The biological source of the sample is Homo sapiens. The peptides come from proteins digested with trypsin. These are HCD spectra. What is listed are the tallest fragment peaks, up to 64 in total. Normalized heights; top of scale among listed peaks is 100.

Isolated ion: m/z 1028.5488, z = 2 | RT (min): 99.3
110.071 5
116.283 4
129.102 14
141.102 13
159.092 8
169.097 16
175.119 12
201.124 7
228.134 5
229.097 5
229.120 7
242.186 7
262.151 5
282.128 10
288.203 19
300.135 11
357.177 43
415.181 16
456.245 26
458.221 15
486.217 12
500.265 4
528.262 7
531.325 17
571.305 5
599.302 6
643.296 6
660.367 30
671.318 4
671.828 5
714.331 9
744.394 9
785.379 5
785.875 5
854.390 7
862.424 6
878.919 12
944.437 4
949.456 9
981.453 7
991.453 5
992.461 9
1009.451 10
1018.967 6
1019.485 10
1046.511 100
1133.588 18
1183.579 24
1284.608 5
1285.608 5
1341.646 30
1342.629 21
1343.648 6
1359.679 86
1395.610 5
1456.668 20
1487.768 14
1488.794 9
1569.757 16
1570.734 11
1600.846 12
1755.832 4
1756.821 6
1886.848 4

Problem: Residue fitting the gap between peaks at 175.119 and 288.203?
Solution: With a residue mass of 113.084, leucine or isoleucine (L/I) matches the gap of 113.084.

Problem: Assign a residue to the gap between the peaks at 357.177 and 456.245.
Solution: The spacing comes out at 99.068. That corresponds to valine (V), residue mass 99.068.

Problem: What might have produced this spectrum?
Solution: DLQVLKPEPELVYEDLR - firm

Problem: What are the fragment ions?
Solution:
* 175.119 = y1
* 201.124 = a2
* 229.120 = b2
* 288.203 = y2
* 357.177 = b3
* 456.245 = b4
* 671.828 = y11-NH3(2+)
* 744.394 = y12(2+)
* 1133.588 = y9
* 1359.679 = y11
* 1487.768 = y12
* 1600.846 = y13

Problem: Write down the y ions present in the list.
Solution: y1, y2, y9, y11, y12 and y13.